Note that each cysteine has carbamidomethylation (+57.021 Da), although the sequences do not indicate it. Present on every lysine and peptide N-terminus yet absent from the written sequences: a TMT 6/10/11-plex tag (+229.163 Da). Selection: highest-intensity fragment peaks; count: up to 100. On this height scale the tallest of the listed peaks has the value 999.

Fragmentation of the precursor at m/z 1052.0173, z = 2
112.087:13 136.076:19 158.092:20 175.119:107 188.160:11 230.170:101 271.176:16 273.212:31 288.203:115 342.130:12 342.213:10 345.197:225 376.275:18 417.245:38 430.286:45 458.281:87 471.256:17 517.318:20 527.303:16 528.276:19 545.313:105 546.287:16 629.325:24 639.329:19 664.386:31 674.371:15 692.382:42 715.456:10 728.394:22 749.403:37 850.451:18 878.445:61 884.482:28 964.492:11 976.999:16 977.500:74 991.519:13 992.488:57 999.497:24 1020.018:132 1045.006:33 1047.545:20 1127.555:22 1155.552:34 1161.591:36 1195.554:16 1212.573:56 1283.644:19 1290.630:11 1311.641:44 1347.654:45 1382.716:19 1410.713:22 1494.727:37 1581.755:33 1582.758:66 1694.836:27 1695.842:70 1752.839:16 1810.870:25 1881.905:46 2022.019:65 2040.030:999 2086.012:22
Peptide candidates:
  DLSFGENYGVVM[Oxidation]EELR (very strong, 99%)
Elemental formula: C89[13C]4H144N21[15N]O31S | Error: +0.3 ppm | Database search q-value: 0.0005 | Source protein: Thiol peroxidase (tpx, P66954) | Organism: Staphylococcus aureus | Measured neutral mass: 2102.020 Da | Residues whose order the peaks leave open: none
Peaks accounted for:
ion	m/z
imm R-NH3	112.09
imm Y	136.08
y1-NH3	158.09
y1	175.12
cleaved tag	230.17
y2-NH3	271.18
y2	288.20
b1	345.20
y3	417.25
a2	430.29
b2	458.28
a3	517.32
b3-H2O	527.30
y4-H2O	528.28
b3	545.31
y4	546.29
y5-CH4SO	629.33
a4	664.39
b4-H2O	674.37
b4	692.38
y6-CH4SO	728.39
b5	749.40
a6	850.45
b6	878.45
y8-CH4SO	884.48
a7	964.49
b7	992.49
precursor-CH4SO++	1020.02
y9-CH4SO	1047.55
a8	1127.56
b8	1155.55
y10-CH4SO	1161.59
b9-NH3	1195.55
b9	1212.57
a10	1283.64
y11-CH4SO	1290.63
b10	1311.64
y12-CH4SO	1347.65
a11	1382.72
b11	1410.71
y13-CH4SO	1494.73
y14-CH4SO	1581.76
y15-CH4SO	1694.84

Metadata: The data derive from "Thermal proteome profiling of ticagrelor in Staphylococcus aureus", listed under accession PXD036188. The sample material stems from Staphylococcus aureus. Protease used: trypsin. Acquisition instrument: Q Exactive.